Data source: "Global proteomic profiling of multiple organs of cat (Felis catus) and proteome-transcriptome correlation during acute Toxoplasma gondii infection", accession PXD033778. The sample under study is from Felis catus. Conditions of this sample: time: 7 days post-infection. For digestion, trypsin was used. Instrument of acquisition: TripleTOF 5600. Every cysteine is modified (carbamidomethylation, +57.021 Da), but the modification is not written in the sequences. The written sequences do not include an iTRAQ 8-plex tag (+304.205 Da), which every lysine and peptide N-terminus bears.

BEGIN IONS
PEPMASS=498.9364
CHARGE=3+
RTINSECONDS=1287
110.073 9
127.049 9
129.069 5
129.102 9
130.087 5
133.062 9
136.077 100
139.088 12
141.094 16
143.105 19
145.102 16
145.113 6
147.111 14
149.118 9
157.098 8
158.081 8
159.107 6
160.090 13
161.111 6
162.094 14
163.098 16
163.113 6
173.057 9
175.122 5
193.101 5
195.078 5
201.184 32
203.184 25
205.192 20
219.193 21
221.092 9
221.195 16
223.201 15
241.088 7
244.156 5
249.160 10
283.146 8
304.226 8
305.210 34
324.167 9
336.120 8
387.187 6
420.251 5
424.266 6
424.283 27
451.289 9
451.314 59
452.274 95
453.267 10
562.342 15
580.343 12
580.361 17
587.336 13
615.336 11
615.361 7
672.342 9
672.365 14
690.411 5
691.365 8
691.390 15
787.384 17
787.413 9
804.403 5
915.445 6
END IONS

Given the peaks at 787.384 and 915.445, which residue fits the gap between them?
The distance between the peaks is 128.061, which fits the residue mass of glutamine (Q), 128.059.

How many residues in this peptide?
7 residues in total.

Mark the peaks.
y1 at 451.314, y2 at 580.361, b1 at 452.274, b2 at 615.336, b3 at 672.365, b4 at 787.384, b5 at 915.445, y2-H2O at 562.342, y3-H2O at 690.411, y3-NH3 at 691.390, a1 at 424.283, a2 at 587.336, int YG at 221.092, imm(Y) at 136.077, whole tag at 305.210

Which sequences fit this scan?
FYGDQEK [very strong]

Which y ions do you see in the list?
y1 and y2.